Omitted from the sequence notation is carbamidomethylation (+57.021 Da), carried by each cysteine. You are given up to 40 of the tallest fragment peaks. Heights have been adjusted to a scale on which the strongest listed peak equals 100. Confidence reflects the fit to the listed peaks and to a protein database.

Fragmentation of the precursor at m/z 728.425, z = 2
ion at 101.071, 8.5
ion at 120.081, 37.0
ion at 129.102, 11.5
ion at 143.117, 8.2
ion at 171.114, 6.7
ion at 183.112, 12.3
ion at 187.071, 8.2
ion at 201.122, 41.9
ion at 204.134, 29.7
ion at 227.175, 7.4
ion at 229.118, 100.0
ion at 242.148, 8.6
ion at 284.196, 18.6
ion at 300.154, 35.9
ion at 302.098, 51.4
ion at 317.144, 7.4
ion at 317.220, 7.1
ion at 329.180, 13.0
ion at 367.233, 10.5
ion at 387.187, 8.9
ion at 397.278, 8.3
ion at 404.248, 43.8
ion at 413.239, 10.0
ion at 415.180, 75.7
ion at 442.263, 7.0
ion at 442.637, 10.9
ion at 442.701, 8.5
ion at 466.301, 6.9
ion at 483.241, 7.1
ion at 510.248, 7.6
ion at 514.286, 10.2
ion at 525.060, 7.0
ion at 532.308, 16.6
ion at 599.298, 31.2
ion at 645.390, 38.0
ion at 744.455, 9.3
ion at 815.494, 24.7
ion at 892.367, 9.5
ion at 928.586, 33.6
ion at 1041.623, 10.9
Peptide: IDADILAVLQSLGK (prob. 99%)
Mods: none | Chemical formula: C65H114N16O21 | Measured neutral mass: 1454.835 Da
Marked peaks: 204.13 -> y2, 317.22 -> y3, 404.25 -> y4, 532.31 -> y5, 645.39 -> y6, 744.46 -> y7, 815.49 -> y8, 928.59 -> y9, 229.12 -> b2, 300.15 -> b3, 415.18 -> b4, 129.10 -> y1-18, 510.25 -> b5-18, 201.12 -> a2, 387.19 -> a4, 143.12 -> int(AV-28), 171.11 -> int(AV), 187.07 -> int(DA), 227.18 -> int(IL), 242.15 -> int(LQ), 284.20 -> int(LAV), 302.10 -> int(DAD), 329.18 -> int(LQS), 397.28 -> int(ILAV), 413.24 -> int(ADIL), 442.26 -> int(LQSL), 101.07 -> imm Q

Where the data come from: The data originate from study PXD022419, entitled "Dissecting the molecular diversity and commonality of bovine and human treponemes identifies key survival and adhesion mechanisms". For digestion, trypsin was used. Which instrument? Q Exactive.